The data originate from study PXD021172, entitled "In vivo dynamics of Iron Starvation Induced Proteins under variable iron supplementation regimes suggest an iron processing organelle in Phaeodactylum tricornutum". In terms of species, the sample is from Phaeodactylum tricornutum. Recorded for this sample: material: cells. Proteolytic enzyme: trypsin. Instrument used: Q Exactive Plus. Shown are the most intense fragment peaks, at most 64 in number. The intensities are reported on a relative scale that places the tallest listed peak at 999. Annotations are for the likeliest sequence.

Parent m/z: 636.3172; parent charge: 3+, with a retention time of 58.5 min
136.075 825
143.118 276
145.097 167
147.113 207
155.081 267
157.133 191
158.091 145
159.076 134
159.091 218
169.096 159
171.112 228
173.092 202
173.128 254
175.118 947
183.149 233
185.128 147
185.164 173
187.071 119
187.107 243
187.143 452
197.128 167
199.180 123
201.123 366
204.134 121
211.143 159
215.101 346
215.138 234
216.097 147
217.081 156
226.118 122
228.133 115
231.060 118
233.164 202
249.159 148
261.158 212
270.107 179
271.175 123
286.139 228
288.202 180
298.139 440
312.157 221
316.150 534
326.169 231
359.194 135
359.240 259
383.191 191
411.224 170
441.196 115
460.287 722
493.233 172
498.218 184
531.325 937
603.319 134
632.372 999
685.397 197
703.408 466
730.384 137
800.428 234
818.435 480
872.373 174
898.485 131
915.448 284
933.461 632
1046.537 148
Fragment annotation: Y immonium (136.075) | internal AT-CO (145.097) | internal GP (155.081) | internal AI-CO (157.133) | y1-NH3 (158.091) | internal DA-CO (159.076) | internal AT (173.092) | y1 (175.118) | internal PL-CO (183.149) | internal AI (185.128) | internal DA (187.071) | a2 (187.107) | internal TL-CO (187.143) | internal TL-H2O (197.128) | internal PL (211.143) | b2 (215.101) | internal TL (215.138) | internal DT (217.081) | internal DD (231.060) | internal DGP (270.107) | y2-NH3 (271.175) | y2 (288.202) | b3-H2O (298.139) | b3 (316.150) | internal PLD (326.169) | y3 (359.240) | internal DGPL (383.191) | b4-H2O (411.224) | internal PLDD (441.196) | y4 (460.287) | y5 (531.325) | y6 (632.372) | y7-H2O (685.397) | y7 (703.408) | y8-H2O (800.428) | y8 (818.435) | y9-H2O (915.448) | y9 (933.461) | y10 (1046.537)
First choice: VDTLYDGPLDDATATAIR - 99%
Modified residues: none | Precursor error: -1.2 ppm | Explained intensity: 74% | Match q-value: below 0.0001 | Protein: Tr-type G domain-containing protein (PTTT1_LOCUS10886, A0A8J9X1A3) | Residues: 258-275 | Taxon: Phaeodactylum tricornutum